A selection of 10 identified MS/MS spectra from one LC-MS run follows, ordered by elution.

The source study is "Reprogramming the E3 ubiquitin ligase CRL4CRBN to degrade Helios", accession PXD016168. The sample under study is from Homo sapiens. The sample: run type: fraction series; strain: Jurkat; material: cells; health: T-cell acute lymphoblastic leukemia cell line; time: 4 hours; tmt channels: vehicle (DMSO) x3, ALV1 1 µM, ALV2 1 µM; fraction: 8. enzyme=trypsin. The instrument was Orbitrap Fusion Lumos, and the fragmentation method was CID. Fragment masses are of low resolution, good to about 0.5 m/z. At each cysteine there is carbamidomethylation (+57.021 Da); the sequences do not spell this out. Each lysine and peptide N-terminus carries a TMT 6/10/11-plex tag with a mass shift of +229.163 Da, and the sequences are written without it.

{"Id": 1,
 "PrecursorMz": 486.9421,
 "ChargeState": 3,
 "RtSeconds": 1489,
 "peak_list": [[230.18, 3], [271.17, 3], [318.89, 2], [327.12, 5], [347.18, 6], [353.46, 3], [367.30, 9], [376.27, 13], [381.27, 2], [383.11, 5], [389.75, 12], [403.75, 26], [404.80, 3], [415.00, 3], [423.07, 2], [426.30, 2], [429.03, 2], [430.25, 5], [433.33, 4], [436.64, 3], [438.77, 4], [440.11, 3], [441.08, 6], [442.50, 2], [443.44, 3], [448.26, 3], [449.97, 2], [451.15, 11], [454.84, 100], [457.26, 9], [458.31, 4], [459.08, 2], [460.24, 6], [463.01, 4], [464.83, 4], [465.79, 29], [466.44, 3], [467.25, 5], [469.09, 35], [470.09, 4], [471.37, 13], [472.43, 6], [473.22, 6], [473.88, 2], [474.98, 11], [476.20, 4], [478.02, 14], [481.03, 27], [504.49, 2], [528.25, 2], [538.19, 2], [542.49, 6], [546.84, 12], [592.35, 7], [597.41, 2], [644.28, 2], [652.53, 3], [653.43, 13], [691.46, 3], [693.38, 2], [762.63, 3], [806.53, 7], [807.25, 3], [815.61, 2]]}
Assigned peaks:
m/z 376.27: y1 +K
m/z 653.43: y3 +YN
m/z 546.84: y8(2+)
m/z 367.30: b1 +H
m/z 693.38: b5
m/z 806.53: b6 +L
m/z 403.75: b6(2+)
m/z 481.03: parent-H2O(3+)
Proposed sequence: HPDGGLYNK [99%]

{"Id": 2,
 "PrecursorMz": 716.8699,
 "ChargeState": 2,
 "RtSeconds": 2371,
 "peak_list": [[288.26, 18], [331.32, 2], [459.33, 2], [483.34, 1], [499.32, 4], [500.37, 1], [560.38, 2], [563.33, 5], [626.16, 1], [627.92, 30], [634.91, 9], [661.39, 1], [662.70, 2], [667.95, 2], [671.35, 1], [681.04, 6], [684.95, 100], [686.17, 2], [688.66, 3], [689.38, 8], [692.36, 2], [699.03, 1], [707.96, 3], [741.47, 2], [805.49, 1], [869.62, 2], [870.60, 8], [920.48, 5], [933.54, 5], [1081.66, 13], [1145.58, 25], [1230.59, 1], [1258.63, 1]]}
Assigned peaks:
m/z 288.26: y2 +LR
m/z 500.37: y4 +PD
m/z 741.47: y6 +IQ
m/z 870.60: y7 +E
m/z 563.33: b3 +AM[+15.9949]D
m/z 692.36: b4 +E
m/z 805.49: b5 +I
m/z 933.54: b6 +Q
m/z 1145.58: b8 +PD
m/z 1258.63: b9 +L
m/z 707.96: parent-H2O(2+)
Proposed sequence: AM[+15.9949]DEIQPDLR [99%]

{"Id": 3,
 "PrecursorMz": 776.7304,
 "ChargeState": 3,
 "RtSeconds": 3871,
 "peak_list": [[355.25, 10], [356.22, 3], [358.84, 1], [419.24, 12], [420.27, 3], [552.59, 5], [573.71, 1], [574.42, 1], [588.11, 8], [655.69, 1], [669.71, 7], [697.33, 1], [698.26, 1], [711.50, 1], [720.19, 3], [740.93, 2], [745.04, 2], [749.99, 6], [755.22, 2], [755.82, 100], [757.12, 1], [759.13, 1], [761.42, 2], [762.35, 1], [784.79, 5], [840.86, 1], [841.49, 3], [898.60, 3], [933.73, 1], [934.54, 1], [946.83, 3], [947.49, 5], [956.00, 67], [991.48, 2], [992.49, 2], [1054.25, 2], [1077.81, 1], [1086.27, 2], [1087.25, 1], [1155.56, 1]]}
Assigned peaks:
m/z 419.24: y3 +PM[+15.9949]R
m/z 552.59: b5(2+)
m/z 588.11: b6(2+) +A
m/z 669.71: b7(2+) +Y
m/z 720.19: b8(2+) +T
m/z 784.79: b9(2+) +E
m/z 420.27: y3 13C
Proposed sequence: KEICNAYTELNDPM[+15.9949]R [99%]

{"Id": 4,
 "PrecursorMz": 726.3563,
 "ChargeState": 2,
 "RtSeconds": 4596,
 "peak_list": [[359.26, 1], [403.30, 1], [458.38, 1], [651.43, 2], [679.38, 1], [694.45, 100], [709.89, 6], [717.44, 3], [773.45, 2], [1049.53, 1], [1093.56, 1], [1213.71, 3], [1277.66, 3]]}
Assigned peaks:
m/z 403.30: y3 +LDR
m/z 679.38: y5 +M[+15.9949]E
m/z 1093.56: y8 +VWE
m/z 359.26: b1 +E
m/z 458.38: b2 +V
m/z 773.45: b4 +WE
m/z 1049.53: b6 +M[+15.9949]E
m/z 1277.66: b8 +LD
m/z 717.44: parent-H2O(2+)
Proposed sequence: EVWEM[+15.9949]ELDR [90%]

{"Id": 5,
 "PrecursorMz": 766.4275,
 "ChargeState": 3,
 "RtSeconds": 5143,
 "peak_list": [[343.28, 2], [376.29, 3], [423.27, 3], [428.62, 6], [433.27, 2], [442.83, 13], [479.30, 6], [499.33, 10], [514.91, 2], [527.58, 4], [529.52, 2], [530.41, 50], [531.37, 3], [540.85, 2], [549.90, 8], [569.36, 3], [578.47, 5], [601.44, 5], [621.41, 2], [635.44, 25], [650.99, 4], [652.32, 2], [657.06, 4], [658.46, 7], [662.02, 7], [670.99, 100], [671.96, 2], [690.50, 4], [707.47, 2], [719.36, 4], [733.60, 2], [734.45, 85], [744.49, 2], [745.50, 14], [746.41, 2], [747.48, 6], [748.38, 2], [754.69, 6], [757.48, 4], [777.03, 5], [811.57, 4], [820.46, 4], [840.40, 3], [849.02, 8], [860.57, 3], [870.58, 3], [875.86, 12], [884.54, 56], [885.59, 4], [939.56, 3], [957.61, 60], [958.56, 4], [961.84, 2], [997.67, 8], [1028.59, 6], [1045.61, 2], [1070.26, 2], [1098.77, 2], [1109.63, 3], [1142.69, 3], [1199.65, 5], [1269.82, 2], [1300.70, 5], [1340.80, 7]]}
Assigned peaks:
m/z 376.29: y1 +K
m/z 530.41: y3 +PG
m/z 601.44: y4 +A
m/z 658.46: y5 +G
m/z 745.50: y6 +S
m/z 860.57: y7 +D
m/z 957.61: y8 +P
m/z 479.30: y8(2+)
m/z 1028.59: y9 +A
m/z 1142.69: y10 +N
m/z 1199.65: y11 +G
m/z 1300.70: y12 +T
m/z 650.99: y12(2+)
m/z 707.47: y13(2+) +I
m/z 343.28: b1 +L
m/z 690.50: b4 +IAY
m/z 747.48: b5 +G
m/z 442.83: b6(2+) +H
m/z 997.67: b7 +I
m/z 1098.77: b8 +T
m/z 549.90: b8(2+)
m/z 578.47: b9(2+) +G
m/z 1269.82: b10 +N
m/z 635.44: b10(2+)
m/z 1340.80: b11 +A
m/z 670.99: b11(2+)
m/z 777.03: b13(2+) +PD
m/z 820.46: b14(2+) +S
m/z 849.02: b15(2+) +G
m/z 939.56: y8-H2O
m/z 499.33: b7(2+) or a3
m/z 875.86: b16-H2O(2+) or b16-NH3(2+)
m/z 884.54: b6 or b16(2+)
m/z 531.37: y3 13C
m/z 746.41: y6 13C
m/z 748.38: b5 13C
m/z 958.56: y8 13C
Proposed sequence: LIAYGHITGNAPDSGAPGK [99%]

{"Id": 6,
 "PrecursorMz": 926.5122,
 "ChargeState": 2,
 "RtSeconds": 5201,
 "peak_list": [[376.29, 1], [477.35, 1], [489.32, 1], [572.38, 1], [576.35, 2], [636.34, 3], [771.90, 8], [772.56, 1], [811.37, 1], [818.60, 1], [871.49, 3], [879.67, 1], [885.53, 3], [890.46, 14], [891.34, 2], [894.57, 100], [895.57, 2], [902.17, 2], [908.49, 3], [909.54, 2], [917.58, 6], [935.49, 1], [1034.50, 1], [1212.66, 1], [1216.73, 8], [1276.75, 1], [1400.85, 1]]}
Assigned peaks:
m/z 376.29: y1 +K
m/z 477.35: y2 +T
m/z 576.35: y3 +V
m/z 818.60: y5 +LE
m/z 1216.73: y9
m/z 489.32: b3 +SAT
m/z 636.34: b4 +M[+15.9949]
m/z 935.49: b7 +PSD
m/z 1034.50: b8 +V
m/z 1276.75: b10 +LE
Proposed sequence: SATM[+15.9949]PSDVLEVTK [90%]

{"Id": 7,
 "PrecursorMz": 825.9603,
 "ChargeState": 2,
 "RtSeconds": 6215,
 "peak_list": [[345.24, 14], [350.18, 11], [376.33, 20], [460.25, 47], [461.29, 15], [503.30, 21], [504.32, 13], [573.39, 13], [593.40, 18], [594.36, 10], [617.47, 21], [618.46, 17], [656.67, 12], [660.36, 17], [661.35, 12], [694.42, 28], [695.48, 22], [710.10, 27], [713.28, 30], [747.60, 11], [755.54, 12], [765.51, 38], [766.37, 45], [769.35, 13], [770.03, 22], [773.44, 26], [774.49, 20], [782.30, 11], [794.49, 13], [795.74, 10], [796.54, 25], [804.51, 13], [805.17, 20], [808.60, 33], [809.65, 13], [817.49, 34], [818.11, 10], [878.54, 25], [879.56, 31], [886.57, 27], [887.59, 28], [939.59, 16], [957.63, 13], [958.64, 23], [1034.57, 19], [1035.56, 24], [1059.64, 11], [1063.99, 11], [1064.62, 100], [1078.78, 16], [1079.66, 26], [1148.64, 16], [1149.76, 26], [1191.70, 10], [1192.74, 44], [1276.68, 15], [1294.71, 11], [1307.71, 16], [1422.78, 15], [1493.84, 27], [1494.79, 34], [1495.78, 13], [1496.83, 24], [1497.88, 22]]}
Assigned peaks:
m/z 376.33: y1 +K
m/z 593.40: y3 +GC
m/z 694.42: y4 +T
m/z 765.51: y5 +A
m/z 878.54: y6 +L
m/z 1078.78: y8 +SI
m/z 1191.70: y9 +I
m/z 345.24: b1 +D
m/z 460.25: b2 +D
m/z 573.39: b3 +I
m/z 660.36: b4 +S
m/z 773.44: b5 +I
m/z 886.57: b6 +L
m/z 957.63: b7 +A
m/z 755.54: b5-H2O
m/z 939.59: b7-H2O
m/z 461.29: b2 13C
Proposed sequence: DDISILATGCK [99%]

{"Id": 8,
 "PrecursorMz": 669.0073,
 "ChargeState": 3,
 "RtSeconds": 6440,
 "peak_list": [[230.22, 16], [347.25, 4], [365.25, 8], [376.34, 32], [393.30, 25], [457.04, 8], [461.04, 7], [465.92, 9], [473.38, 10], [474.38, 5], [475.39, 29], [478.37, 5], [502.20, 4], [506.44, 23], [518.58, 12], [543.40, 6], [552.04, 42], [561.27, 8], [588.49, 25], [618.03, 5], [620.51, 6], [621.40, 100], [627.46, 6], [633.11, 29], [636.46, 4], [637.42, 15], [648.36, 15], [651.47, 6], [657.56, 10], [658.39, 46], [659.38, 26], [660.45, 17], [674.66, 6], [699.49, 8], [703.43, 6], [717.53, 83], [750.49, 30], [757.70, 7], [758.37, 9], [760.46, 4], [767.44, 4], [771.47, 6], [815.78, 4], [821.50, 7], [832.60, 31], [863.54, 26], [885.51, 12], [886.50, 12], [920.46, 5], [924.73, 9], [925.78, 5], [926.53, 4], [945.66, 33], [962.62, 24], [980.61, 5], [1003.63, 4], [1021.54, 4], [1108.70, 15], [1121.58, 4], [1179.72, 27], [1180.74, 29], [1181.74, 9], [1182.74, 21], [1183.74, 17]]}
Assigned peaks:
m/z 347.25: y3 +DGR
m/z 561.27: y5 +TI
m/z 658.39: y6 +P
m/z 771.47: y7 +I
m/z 885.51: y8 +N
m/z 703.43: b4
m/z 760.46: b5 +G
m/z 920.46: b6 +C
m/z 1021.54: b7 +T
m/z 618.03: b9(2+) +VN
m/z 552.04: b8-H2O(2+)
Proposed sequence: EALCGCTVNIPTIDGR [90%]

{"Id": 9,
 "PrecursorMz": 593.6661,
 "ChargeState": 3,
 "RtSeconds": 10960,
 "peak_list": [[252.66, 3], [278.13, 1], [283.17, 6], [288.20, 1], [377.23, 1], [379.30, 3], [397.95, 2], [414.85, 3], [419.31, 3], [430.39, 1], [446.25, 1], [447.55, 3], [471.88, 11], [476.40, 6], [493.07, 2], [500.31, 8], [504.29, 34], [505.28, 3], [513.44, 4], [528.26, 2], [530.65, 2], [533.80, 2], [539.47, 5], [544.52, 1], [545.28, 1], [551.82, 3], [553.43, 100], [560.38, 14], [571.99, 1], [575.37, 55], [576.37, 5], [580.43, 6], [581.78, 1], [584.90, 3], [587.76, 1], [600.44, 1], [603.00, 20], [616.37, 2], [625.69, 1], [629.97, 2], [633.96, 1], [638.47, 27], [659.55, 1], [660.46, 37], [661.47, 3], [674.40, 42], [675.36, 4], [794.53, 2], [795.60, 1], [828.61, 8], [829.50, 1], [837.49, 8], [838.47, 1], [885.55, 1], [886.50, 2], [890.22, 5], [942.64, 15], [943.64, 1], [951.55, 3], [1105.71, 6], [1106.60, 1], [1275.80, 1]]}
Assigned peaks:
m/z 504.29: y4
m/z 252.66: y4(2+)
m/z 575.37: y5 +A
m/z 674.40: y6 +V
m/z 837.49: y7 +Y
m/z 419.31: y7(2+)
m/z 951.55: y8 +N
m/z 476.40: y8(2+)
m/z 560.38: y10(2+) +PA
m/z 513.44: b3 +LGL
m/z 660.46: b4 +F
m/z 379.30: b5(2+) +P
m/z 828.61: b6 +A
m/z 414.85: b6(2+)
m/z 942.64: b7 +N
m/z 471.88: b7(2+)
m/z 1105.71: b8 +Y
m/z 553.43: b8(2+)
m/z 603.00: b9(2+) +V
m/z 1275.80: b10 +A
m/z 638.47: b10(2+)
m/z 505.28: y4 13C
m/z 576.37: y5 13C
m/z 661.47: b4 13C
m/z 675.36: y6 13C
m/z 829.50: b6 13C
m/z 838.47: y7 13C
m/z 943.64: b7 13C
m/z 1106.60: b8 13C
Proposed sequence: LGLFPANYVAPMTR [99%]

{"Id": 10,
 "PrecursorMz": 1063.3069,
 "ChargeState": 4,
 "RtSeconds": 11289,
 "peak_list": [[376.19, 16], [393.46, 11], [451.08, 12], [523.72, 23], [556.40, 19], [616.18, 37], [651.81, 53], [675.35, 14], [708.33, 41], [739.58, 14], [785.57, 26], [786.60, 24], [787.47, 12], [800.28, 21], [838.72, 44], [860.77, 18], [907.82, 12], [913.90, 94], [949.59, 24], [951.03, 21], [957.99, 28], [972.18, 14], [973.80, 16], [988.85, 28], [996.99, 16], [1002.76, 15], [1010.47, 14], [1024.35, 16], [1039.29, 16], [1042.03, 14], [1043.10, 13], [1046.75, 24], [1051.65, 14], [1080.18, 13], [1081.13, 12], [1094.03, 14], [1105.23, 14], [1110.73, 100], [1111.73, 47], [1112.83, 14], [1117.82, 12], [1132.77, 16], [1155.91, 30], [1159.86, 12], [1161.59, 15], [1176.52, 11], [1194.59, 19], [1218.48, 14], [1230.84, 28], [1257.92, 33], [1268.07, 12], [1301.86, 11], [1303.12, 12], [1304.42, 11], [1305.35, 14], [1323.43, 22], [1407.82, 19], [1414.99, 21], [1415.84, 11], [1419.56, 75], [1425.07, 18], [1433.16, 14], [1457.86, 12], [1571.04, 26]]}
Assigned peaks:
m/z 785.57: y5
m/z 393.46: y5(2+)
m/z 451.08: y6(2+) +D
m/z 1110.73: y8 +PL
m/z 1257.92: y9 +F
m/z 1457.86: y11 +AE
m/z 860.77: y13(2+) +MM
m/z 1218.48: y20(2+)
m/z 1304.42: y22(2+) +DG
m/z 1046.75: b7
m/z 1159.86: b8 +L
m/z 1230.84: b9 +A
m/z 616.18: b9(2+)
m/z 1301.86: b10 +A
m/z 1414.99: b11 +L
m/z 708.33: b11(2+)
m/z 1433.16: b25(2+)
m/z 1571.04: b27(2+) or y12-H2O
m/z 1111.73: y8 13C
m/z 1415.84: b11 13C
Proposed sequence: ALELLNYLAALNDDGDLTELGSMMAEFPLDPQLAK [90%]